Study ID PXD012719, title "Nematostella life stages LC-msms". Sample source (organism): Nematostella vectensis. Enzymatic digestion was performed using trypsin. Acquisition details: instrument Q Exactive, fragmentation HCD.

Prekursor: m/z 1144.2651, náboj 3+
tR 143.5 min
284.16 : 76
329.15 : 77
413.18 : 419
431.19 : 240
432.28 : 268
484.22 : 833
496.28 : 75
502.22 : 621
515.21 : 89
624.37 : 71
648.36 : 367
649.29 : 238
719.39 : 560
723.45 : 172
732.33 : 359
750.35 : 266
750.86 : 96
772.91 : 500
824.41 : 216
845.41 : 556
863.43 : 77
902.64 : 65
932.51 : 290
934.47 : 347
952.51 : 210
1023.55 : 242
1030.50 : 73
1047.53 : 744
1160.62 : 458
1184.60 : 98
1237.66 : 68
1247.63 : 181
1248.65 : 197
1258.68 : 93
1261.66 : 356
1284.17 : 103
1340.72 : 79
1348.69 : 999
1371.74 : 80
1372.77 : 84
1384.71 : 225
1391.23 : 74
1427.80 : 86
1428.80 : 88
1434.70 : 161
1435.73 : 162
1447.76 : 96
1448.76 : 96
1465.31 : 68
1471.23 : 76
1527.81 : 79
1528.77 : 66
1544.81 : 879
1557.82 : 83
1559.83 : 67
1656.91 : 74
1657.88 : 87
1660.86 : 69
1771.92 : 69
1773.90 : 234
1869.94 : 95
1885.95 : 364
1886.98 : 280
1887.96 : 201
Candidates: no confident match